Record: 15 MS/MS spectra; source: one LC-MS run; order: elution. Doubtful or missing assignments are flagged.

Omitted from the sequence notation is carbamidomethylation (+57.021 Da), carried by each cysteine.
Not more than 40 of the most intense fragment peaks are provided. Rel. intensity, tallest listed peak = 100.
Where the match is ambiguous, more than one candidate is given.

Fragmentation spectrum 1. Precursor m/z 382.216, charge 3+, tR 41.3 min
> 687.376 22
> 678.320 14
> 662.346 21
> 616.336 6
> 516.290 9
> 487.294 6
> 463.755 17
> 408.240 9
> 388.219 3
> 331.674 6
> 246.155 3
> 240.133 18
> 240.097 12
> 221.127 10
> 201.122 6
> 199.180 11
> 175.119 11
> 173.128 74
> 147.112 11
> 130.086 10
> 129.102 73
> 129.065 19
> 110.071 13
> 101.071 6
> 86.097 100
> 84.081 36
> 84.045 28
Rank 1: TVEKAEQLAR (confident)
Calculated monoisotopic mass: 1143.6248 Da; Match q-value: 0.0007; Neutral mass: 1143.626 Da
Assignments: imm(E-18) 84.045, imm(K-17) 84.081, imm(L/I) 86.097, imm(Q) 101.071, a2 173.128, y1 175.119, b2 201.122, y2 246.155, y7(2+) 408.240, y8-18(2+) 463.755, y4 487.294, y5 616.336, y6 687.376

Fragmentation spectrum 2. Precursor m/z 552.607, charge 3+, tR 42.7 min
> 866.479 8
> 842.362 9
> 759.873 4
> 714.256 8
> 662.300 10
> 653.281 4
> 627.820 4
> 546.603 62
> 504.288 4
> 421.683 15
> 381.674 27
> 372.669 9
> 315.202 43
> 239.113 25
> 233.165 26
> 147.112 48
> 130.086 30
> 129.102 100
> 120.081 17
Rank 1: HTYHGGHFEKFPAK (confident)
Calculated monoisotopic mass: 1654.8005 Da; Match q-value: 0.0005; Neutral mass: 1654.799 Da
Assignments: imm(F) 120.081, y1-18 129.102, y1-17 130.086, y1 147.112, b2 239.113, y3 315.202, p-18(3+) 546.603, y11(2+) 627.820, b6 653.281, b11-18(2+) 662.300, y13(2+) 759.873, y7 866.479

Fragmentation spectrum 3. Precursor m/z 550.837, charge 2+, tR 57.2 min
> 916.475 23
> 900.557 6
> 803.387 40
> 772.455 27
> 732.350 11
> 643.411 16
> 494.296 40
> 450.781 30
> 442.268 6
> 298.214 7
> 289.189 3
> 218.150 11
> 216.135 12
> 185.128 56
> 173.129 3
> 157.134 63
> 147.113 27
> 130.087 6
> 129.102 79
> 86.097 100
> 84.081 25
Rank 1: LSKEIQIAAK (confident)
Calculated monoisotopic mass: 1099.6601 Da; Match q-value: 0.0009; Neutral mass: 1099.659 Da
Assignments: imm(K-17) 84.081, imm(L/I) 86.097, y1-18 129.102, y1-17 130.087, y1 147.113, internal IA-28 157.134, a2 173.129, internal IA 185.128, internal SK 216.135, y2 218.150, y3 289.189, b8(2+) 442.268, y8(2+) 450.781, y9(2+) 494.296, y6 643.411, y7 772.455, y8 900.557

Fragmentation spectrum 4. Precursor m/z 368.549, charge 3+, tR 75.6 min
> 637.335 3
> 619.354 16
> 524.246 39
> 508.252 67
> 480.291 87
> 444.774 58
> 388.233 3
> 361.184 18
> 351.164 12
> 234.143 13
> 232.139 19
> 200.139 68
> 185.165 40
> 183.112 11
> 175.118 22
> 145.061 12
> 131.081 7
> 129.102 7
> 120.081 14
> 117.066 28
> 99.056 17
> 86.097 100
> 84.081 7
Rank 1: GSALRPYLAR (confident)
Calculated monoisotopic mass: 1102.6247 Da; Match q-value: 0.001; Neutral mass: 1102.625 Da
Assignments: imm(L/I) 86.097, a2 117.066, b2 145.061, y1 175.118, b5-18(2+) 234.143, y6(2+) 388.233, y7(2+) 444.774, y8(2+) 480.291, y5 619.354

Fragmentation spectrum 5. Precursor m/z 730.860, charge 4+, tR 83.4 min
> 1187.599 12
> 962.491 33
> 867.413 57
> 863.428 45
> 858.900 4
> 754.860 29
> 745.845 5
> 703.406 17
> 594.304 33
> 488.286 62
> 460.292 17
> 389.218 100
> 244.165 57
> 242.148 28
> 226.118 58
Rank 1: SLQHGSDNQKPQTSPQPQVCGSIIDAK (possible)
Neutral mass: 2919.411 Da
Assignments: internal PQ 226.118, internal LQ 242.148, y11(2+) 594.304, y7 703.406, b14-18(2+) 745.845, b14(2+) 754.860, b16-17(2+) 858.900, y8 863.428, b16(2+) 867.413, y9 962.491, y11 1187.599

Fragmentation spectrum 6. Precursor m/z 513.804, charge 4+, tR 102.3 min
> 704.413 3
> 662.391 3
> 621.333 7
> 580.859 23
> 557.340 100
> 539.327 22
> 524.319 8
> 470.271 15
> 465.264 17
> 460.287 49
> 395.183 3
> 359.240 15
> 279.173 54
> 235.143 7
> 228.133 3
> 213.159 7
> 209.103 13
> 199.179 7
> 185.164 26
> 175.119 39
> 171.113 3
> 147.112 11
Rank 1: IVDKHKVNILYTAPTAIR (probable)
Calculated monoisotopic mass: 2051.1891 Da; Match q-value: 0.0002; Neutral mass: 2051.187 Da
Assignments: y1 175.119, a2 185.164, b2 213.159, internal NI 228.133, y5(2+) 279.173, y3 359.240, y4 460.287, b9(2+) 524.319, y5-18 539.327, y5 557.340, b10(2+) 580.859, b11(2+) 662.391, b6-17 704.413

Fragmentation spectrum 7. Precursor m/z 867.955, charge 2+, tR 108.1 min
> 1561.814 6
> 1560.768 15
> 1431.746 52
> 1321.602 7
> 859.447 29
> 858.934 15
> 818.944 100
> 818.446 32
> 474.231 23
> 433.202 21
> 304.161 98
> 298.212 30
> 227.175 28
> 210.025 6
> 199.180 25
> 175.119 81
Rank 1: LIAVYVEQRTEEER (probable)
Calculated monoisotopic mass: 1733.8948 Da; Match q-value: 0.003; Neutral mass: 1733.895 Da
Assignments: y1 175.119, a2 199.180, b2 227.175, b3 298.212, y2 304.161, y3 433.202, y7(2+) 474.231, p-17(2+) 859.447, y10-17 1321.602, b12 1431.746

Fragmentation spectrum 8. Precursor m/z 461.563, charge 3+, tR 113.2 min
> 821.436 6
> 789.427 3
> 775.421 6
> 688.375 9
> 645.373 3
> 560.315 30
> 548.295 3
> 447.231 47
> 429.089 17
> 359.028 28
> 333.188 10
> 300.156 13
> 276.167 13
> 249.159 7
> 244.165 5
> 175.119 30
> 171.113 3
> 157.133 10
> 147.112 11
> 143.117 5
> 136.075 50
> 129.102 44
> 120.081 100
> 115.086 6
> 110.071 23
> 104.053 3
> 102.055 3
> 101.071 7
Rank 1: IADMYTQLNASR (confident)
Calculated monoisotopic mass: 1381.6660 Da; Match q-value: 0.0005; Neutral mass: 1381.667 Da
Assignments: imm(Q) 101.071, imm(M) 104.053, imm(Y) 136.075, a2 157.133, y1 175.119, b3 300.156, y3 333.188, y4 447.231, y5 560.315, y6 688.375, y7 789.427

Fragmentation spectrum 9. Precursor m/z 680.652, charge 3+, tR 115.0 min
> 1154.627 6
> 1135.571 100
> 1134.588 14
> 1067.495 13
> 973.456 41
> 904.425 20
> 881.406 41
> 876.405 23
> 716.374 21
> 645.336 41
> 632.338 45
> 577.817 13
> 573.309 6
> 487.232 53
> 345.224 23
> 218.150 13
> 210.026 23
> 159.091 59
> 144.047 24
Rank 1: TQIHQASDWPCAPCLQK (probable)
Calculated monoisotopic mass: 2038.9353 Da; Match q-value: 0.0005; Neutral mass: 2038.934 Da
Assignments: imm(W) 159.091, y8(2+) 487.232, y5 645.336, y6 716.374, y7 876.405, b8 881.406, y8 973.456, b9 1067.495

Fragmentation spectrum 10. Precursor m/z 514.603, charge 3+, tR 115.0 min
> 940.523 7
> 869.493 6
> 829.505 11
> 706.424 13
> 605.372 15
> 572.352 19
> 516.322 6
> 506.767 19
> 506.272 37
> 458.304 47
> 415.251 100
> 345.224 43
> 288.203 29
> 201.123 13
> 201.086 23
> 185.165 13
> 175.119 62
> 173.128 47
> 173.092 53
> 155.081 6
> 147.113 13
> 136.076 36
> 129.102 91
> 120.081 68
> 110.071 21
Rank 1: AETGDKAYTFIAVR (confident)
Calculated monoisotopic mass: 1540.7886 Da; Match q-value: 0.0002; Neutral mass: 1540.787 Da
Assignments: imm(F) 120.081, imm(Y) 136.076, a2 173.092, y1 175.119, b2 201.086, y3 345.224, y4 458.304, y5 605.372, y6 706.424, y7 869.493, y8 940.523

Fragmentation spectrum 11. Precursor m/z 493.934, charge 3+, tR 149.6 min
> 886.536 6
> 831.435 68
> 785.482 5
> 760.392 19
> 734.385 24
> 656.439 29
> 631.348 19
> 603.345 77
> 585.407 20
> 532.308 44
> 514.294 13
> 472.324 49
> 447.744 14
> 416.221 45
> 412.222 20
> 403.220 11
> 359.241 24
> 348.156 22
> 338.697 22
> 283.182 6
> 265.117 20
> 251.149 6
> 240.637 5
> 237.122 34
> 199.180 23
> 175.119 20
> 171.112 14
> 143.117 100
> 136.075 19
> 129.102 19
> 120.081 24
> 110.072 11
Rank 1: GLTYTLPMASAQVK (probable)
Calculated monoisotopic mass: 1478.7803 Da; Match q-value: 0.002; Neutral mass: 1478.780 Da
Assignments: y1-18 129.102, imm(Y) 136.075, a2 143.117, b2 171.112, internal TY-28 237.122, internal TY 265.117, y8(2+) 416.221, y5-18 514.294, y5 532.308, y6 603.345, b6-18 631.348, y7 734.385, y8 831.435
Probable second peptide in the scan: RVHSLTEALIALR/3 at m/z 493.63, with y1 175.119, y3 359.241, y4 472.324, y5 585.407, y6 656.439, y7 785.482, y8 886.536

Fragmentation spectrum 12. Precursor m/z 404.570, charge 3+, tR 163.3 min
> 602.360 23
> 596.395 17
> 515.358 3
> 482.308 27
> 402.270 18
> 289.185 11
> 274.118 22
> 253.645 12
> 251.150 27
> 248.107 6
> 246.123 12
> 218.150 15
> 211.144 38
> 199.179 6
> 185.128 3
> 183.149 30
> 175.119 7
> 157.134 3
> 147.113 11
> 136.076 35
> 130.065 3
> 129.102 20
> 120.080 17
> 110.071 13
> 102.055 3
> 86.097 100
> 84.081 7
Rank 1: HLPWYLLAAK (confident)
Calculated monoisotopic mass: 1210.6863 Da; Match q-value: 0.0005; Neutral mass: 1210.688 Da
Assignments: imm(K-17) 84.081, imm(L/I) 86.097, imm(H) 110.071, y1-18 129.102, imm(Y) 136.076, y1 147.113, internal LA-28 157.134, internal LP-28 183.149, internal LA 185.128, internal LP 211.144, y2 218.150, b2 251.150, y3 289.185, y4 402.270, y5 515.358

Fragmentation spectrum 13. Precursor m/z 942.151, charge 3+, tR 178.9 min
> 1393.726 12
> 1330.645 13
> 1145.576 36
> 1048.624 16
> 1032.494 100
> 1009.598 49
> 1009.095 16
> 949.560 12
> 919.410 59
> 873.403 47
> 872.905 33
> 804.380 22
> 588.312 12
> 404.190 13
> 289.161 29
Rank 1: GRVGPGQILAVDTETGQILDTDAIDNR (probable)
Calculated monoisotopic mass: 2823.4363 Da; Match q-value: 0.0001; Neutral mass: 2823.431 Da
Assignments: y2 289.161, y3 404.190, y5 588.312, y7 804.380, y8 919.410, b10 949.560, y9 1032.494, b11 1048.624, y10 1145.576, y12 1330.645, b14 1393.726

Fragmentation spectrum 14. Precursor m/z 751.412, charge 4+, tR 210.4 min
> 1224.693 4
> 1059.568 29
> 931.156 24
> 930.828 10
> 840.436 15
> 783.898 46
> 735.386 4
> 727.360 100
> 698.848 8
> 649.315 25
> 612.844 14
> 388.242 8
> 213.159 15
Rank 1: VIEASSGKLPLEVLLGVGAESEAHIDGRR (probable)
Calculated monoisotopic mass: 3001.6196 Da; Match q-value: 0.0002; Neutral mass: 3001.619 Da
Assignments: b2 213.159, y3 388.242, b12(2+) 612.844, y12(2+) 649.315, y13(2+) 698.848, y14(2+) 727.360, y15(2+) 783.898, y16(2+) 840.436, y27(3+) 930.828, y27(3+) iso1 931.156, y20(2+) 1059.568, b12 1224.693

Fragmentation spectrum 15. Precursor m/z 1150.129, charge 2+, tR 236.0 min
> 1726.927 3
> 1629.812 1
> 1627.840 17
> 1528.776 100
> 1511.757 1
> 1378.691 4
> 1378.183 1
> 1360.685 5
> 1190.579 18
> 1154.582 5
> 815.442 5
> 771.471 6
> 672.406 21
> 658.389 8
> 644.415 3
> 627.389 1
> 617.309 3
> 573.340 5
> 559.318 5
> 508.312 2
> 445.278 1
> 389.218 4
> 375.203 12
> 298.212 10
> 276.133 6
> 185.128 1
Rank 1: ALLFQVVPAGLPYDVVNQPMK (confident)
Calculated monoisotopic mass: 2298.2446 Da; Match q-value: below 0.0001; Neutral mass: 2298.243 Da
Assignments: b2 185.128, internal FQ 276.133, b3 298.212, y3 375.203, internal LFQ 389.218, b4 445.278, b5 573.340, y5 617.309, a6 644.415, b6 672.406, b7 771.471, y7 815.442, y10 1190.579, y12 1360.685, y14-17 1511.757, y14 1528.776, y15 1627.840, y16 1726.927

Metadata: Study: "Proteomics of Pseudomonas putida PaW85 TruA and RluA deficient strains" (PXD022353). The sample under study is from Pseudomonas putida KT2440. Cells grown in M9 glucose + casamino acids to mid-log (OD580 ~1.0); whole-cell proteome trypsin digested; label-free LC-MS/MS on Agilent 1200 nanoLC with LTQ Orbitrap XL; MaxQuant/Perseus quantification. Sample conditions: strain: PaW85 (KT2440 isogenic); material: whole cells; genotype: wild type; medium: M9 glucose + casamino acids; time: mid-log phase. Proteins were subjected to digestion with trypsin. The spectra were recorded on LTQ Orbitrap XL.